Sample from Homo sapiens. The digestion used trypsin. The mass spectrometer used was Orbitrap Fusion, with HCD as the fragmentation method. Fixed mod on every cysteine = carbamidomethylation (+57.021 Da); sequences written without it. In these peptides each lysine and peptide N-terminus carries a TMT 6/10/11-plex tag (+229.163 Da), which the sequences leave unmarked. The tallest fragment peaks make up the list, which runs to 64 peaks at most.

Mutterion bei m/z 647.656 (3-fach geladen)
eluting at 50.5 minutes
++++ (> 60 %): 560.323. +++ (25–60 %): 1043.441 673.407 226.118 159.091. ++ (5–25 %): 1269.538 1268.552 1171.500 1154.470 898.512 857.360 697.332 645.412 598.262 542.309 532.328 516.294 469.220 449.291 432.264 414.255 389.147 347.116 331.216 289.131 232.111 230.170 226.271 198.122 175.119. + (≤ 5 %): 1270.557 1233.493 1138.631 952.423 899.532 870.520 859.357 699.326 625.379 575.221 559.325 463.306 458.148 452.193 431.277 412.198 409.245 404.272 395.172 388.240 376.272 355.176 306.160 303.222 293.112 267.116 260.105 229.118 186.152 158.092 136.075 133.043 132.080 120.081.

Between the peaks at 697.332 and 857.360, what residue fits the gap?
Taking the difference yields 160.028, in agreement with cysteine (C) with carbamidomethylation, residue mass 160.031.

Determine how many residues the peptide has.
Peptide length = 13 residues.

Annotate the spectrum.
175.119: y1
306.160: y2
469.220: y3
598.262: y4
697.332: y5
857.360: y6
1043.441: y7
1171.500: y8
1268.552: y9
331.216: b1
432.264: b2
560.323: b3
673.407: b4
898.512: b6
158.092: y1-NH3
289.131: y2-NH3
452.193: y3-NH3
1154.470: y8-NH3
414.255: b2-H2O
542.309: b3-H2O
303.222: a1
404.272: a2
532.328: a3
645.412: a4
870.520: a6
198.122: PQ-CO internal
226.118: PQ internal
229.118: VE internal
232.111: CV-CO internal
260.105: CV internal
293.112: EY internal
347.116: WC internal
389.147: CVE internal
412.198: PQW internal
133.043: immonium C(cam)
136.075: immonium Y
159.091: immonium W
230.170: cleaved tag

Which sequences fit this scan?
- TTQIPQWCVEYMR (almost certain)

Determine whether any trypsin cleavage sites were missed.
No missed sites.